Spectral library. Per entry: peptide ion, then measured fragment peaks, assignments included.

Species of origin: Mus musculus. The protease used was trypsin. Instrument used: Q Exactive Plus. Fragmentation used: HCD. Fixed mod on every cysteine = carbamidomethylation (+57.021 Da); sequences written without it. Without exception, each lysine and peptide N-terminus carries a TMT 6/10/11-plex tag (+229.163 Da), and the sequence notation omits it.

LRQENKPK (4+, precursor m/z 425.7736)
<pre>
1. m/z: 110.071 y: 10
2. m/z: 175.118 y: 8
3. m/z: 176.159 y: 6
4. m/z: 188.159 y: 8
5. m/z: 230.169 y: 100 assignment: whole tag
6. m/z: 237.167 y: 8 assignment: y2++
7. m/z: 247.196 y: 7
8. m/z: 248.180 y: 18
9. m/z: 250.181 y: 7 assignment: b2++
10. m/z: 315.258 y: 14 assignment: a1
11. m/z: 343.253 y: 20 assignment: b1
12. m/z: 364.733 y: 6
13. m/z: 365.039 y: 9
14. m/z: 374.028 y: 7
15. m/z: 376.274 y: 18 assignment: y1
16. m/z: 393.753 y: 5
17. m/z: 400.591 y: 7
18. m/z: 403.602 y: 13
19. m/z: 404.271 y: 59
20. m/z: 448.277 y: 9
21. m/z: 472.817 y: 8 assignment: y4++
22. m/z: 473.327 y: 38 assignment: y2
23. m/z: 482.326 y: 10 assignment: b2-NH3
24. m/z: 490.975 y: 7
25. m/z: 491.310 y: 8
26. m/z: 508.979 y: 7
27. m/z: 509.313 y: 8
28. m/z: 509.981 y: 9
29. m/z: 514.654 y: 23
30. m/z: 514.988 y: 41
31. m/z: 515.321 y: 43
32. m/z: 526.337 y: 7
33. m/z: 526.839 y: 11
34. m/z: 527.340 y: 13
35. m/z: 559.375 y: 9
36. m/z: 559.871 y: 14
37. m/z: 610.385 y: 6 assignment: b3-NH3
38. m/z: 693.415 y: 10
39. m/z: 695.418 y: 7
40. m/z: 870.497 y: 5 assignment: b5
</pre>
Conf.: confident

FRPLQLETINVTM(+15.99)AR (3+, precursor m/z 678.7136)
<pre>
1. m/z: 158.092 y: 7 assignment: y1-NH3
2. m/z: 175.118 y: 22 assignment: y1
3. m/z: 186.123 y: 5
4. m/z: 230.169 y: 29 assignment: whole tag
5. m/z: 245.180 y: 5
6. m/z: 246.154 y: 5 assignment: y2
7. m/z: 248.180 y: 23
8. m/z: 303.176 y: 16
9. m/z: 307.185 y: 8 assignment: b3-NH3++
10. m/z: 315.258 y: 5
11. m/z: 343.253 y: 9
12. m/z: 422.272 y: 7
13. m/z: 430.239 y: 6 assignment: y4-CH4SO
14. m/z: 436.269 y: 10 assignment: b5++
15. m/z: 442.321 y: 6
16. m/z: 473.326 y: 4
17. m/z: 478.814 y: 10
18. m/z: 516.312 y: 9 assignment: b2-NH3
19. m/z: 543.334 y: 6
20. m/z: 552.781 y: 9
21. m/z: 557.333 y: 18 assignment: b7++
22. m/z: 593.857 y: 5
23. m/z: 598.851 y: 8 assignment: b8-H2O++
24. m/z: 607.856 y: 18 assignment: b8++
25. m/z: 639.389 y: 6
26. m/z: 642.707 y: 5
27. m/z: 643.345 y: 14 assignment: y6-CH4SO
28. m/z: 650.400 y: 5
29. m/z: 651.710 y: 6
30. m/z: 657.381 y: 100 assignment: parent-CH4SO+++
31. m/z: 664.399 y: 13 assignment: b9++
32. m/z: 707.422 y: 5
33. m/z: 721.418 y: 26 assignment: b10++
34. m/z: 726.447 y: 7 assignment: b4-NH3
35. m/z: 756.430 y: 5 assignment: y7-CH4SO
36. m/z: 854.502 y: 8 assignment: b5-NH3
37. m/z: 857.478 y: 9 assignment: y8-CH4SO
38. m/z: 906.502 y: 4
39. m/z: 907.003 y: 8
40. m/z: 986.522 y: 7 assignment: y9-CH4SO
</pre>
Conf.: confident

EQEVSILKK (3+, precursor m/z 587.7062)
<pre>
1. m/z: 102.055 y: 11 assignment: immonium E
2. m/z: 110.071 y: 12
3. m/z: 136.075 y: 26
4. m/z: 175.118 y: 30
5. m/z: 176.159 y: 9
6. m/z: 188.159 y: 8
7. m/z: 230.169 y: 100 assignment: whole tag
8. m/z: 248.180 y: 6
9. m/z: 288.202 y: 26
10. m/z: 331.217 y: 11 assignment: a1
11. m/z: 359.212 y: 22 assignment: b1
12. m/z: 376.274 y: 31 assignment: y1
13. m/z: 423.811 y: 8 assignment: y3++
14. m/z: 487.271 y: 11 assignment: b2
15. m/z: 518.277 y: 11
16. m/z: 522.342 y: 6
17. m/z: 523.869 y: 11 assignment: y5++
18. m/z: 573.403 y: 12 assignment: y6++
19. m/z: 616.312 y: 21 assignment: b3
20. m/z: 617.342 y: 14
21. m/z: 637.927 y: 7 assignment: y7++
22. m/z: 693.424 y: 8 assignment: b8++
23. m/z: 701.953 y: 12 assignment: y8++
24. m/z: 715.378 y: 9 assignment: b4
25. m/z: 737.416 y: 12
26. m/z: 740.376 y: 8
27. m/z: 766.477 y: 14
28. m/z: 780.400 y: 8
29. m/z: 793.985 y: 8
30. m/z: 801.994 y: 28
31. m/z: 802.417 y: 9 assignment: b5
32. m/z: 802.494 y: 59
33. m/z: 802.996 y: 69
34. m/z: 803.497 y: 77
35. m/z: 846.615 y: 7 assignment: y3
36. m/z: 881.446 y: 7
37. m/z: 909.444 y: 11
38. m/z: 915.495 y: 7 assignment: b6
39. m/z: 1046.729 y: 7 assignment: y5
40. m/z: 1446.859 y: 8
</pre>
Conf.: fairly confident
Alternative assignments: EQEVTVLKK (doubtful)

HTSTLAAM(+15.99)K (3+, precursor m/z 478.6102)
<pre>
1. m/z: 110.071 y: 14 assignment: immonium H
2. m/z: 115.087 y: 9
3. m/z: 138.055 y: 12
4. m/z: 175.118 y: 16
5. m/z: 229.166 y: 13
6. m/z: 230.159 y: 20
7. m/z: 230.169 y: 100 assignment: whole tag
8. m/z: 234.641 y: 14 assignment: b2++
9. m/z: 248.180 y: 10
10. m/z: 265.678 y: 12 assignment: y3-CH4SO++
11. m/z: 269.152 y: 21 assignment: b3-H2O++
12. m/z: 278.157 y: 9 assignment: b3++
13. m/z: 297.677 y: 8 assignment: y3++
14. m/z: 310.670 y: 29
15. m/z: 319.675 y: 44 assignment: b4-H2O++
16. m/z: 328.681 y: 16 assignment: b4++
17. m/z: 367.229 y: 24 assignment: b1
18. m/z: 371.225 y: 11
19. m/z: 376.219 y: 9 assignment: b5-H2O++
20. m/z: 376.274 y: 56 assignment: y1
21. m/z: 385.222 y: 8 assignment: b5++
22. m/z: 392.230 y: 22
23. m/z: 420.742 y: 8 assignment: b6++
24. m/z: 451.267 y: 18
25. m/z: 456.933 y: 16
26. m/z: 457.268 y: 22
27. m/z: 459.311 y: 43 assignment: y2-CH4SO
28. m/z: 468.275 y: 16 assignment: b2
29. m/z: 501.338 y: 9
30. m/z: 523.310 y: 16 assignment: y2
31. m/z: 530.349 y: 42 assignment: y3-CH4SO
32. m/z: 555.308 y: 14 assignment: b3
33. m/z: 594.349 y: 14 assignment: y3
34. m/z: 601.385 y: 24 assignment: y4-CH4SO
35. m/z: 612.326 y: 9
36. m/z: 628.362 y: 10 assignment: a4
37. m/z: 638.344 y: 33 assignment: b4-H2O
38. m/z: 656.354 y: 40 assignment: b4
39. m/z: 665.382 y: 8 assignment: y4
40. m/z: 769.438 y: 9 assignment: b5
</pre>
Conf.: confident

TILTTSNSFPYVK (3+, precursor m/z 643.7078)
<pre>
1. m/z: 110.072 y: 14
2. m/z: 120.081 y: 100 assignment: immonium F
3. m/z: 136.076 y: 13 assignment: immonium Y
4. m/z: 145.049 y: 8
5. m/z: 159.092 y: 8
6. m/z: 175.119 y: 10
7. m/z: 176.159 y: 8
8. m/z: 184.072 y: 10 assignment: int(SN-H2O)
9. m/z: 202.082 y: 10 assignment: int(SN)
10. m/z: 203.066 y: 13
11. m/z: 230.170 y: 61 assignment: whole tag
12. m/z: 233.128 y: 33 assignment: int(PY-CO)
13. m/z: 248.180 y: 22
14. m/z: 261.123 y: 20 assignment: int(PY)
15. m/z: 271.103 y: 10
16. m/z: 288.007 y: 10
17. m/z: 331.218 y: 18 assignment: b1
18. m/z: 362.233 y: 9
19. m/z: 368.234 y: 19 assignment: y4++
20. m/z: 371.239 y: 8
21. m/z: 376.275 y: 78 assignment: y1
22. m/z: 416.306 y: 7 assignment: a2
23. m/z: 441.311 y: 12
24. m/z: 444.302 y: 32 assignment: b2
25. m/z: 459.321 y: 18
26. m/z: 475.344 y: 59 assignment: y2
27. m/z: 477.331 y: 18
28. m/z: 515.291 y: 10
29. m/z: 557.386 y: 45 assignment: b3
30. m/z: 638.407 y: 35 assignment: y3
31. m/z: 640.420 y: 14 assignment: b4-H2O
32. m/z: 658.433 y: 28 assignment: b4
33. m/z: 735.459 y: 87 assignment: y4
34. m/z: 741.468 y: 11 assignment: b5-H2O
35. m/z: 759.480 y: 15 assignment: b5
36. m/z: 828.498 y: 7 assignment: b6-H2O
37. m/z: 846.510 y: 8 assignment: b6
38. m/z: 960.562 y: 7 assignment: b7
39. m/z: 1029.575 y: 16 assignment: b8-H2O
40. m/z: 1047.587 y: 11 assignment: b8
</pre>
Conf.: confident